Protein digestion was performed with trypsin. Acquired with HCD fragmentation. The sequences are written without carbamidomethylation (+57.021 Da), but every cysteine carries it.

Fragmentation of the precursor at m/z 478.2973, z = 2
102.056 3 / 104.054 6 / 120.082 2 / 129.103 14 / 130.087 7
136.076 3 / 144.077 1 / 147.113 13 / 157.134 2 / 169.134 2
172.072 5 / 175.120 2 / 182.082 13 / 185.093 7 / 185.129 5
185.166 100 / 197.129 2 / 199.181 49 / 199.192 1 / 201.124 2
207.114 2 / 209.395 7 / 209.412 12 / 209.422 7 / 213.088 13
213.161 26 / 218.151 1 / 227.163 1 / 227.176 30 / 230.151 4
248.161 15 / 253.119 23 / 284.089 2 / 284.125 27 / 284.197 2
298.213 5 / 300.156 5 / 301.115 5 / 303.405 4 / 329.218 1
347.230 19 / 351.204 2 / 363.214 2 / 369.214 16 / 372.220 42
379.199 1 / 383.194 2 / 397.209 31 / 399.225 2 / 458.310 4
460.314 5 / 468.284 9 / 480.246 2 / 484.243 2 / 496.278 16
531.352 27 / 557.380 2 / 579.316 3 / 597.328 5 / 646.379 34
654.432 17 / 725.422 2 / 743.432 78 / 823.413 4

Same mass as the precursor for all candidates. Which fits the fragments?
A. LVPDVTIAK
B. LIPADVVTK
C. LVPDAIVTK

C - LVPDAIVTK. Matches among the b and y ions: 7 for A, 4 for B and 10 for C.

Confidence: 99%
Fragment ions: 129.103: y1-H2O, 130.087: y1-NH3, 147.113: y1, 157.134: internal AI-CO, 169.134: internal VP-CO, 185.093: internal PD-CO, 185.129: internal AI, 185.166: a2, 197.129: internal VP, 201.124: internal VT, 213.088: internal PD, 213.161: b2, 230.151: y2-H2O, 248.161: y2, 284.125: internal PDA, 284.197: internal AIV, 300.156: internal DAI, 329.218: y3-H2O, 347.230: y3, 363.214: y7-H2O²⁺, 372.220: y7²⁺, 383.194: internal VPDA, 397.209: internal PDAI, 399.225: internal DAIV, 460.314: y4, 468.284: a5, 496.278: b5, 531.352: y5, 597.328: internal PDAIVT, 646.379: y6, 725.422: y7-H2O, 743.432: y7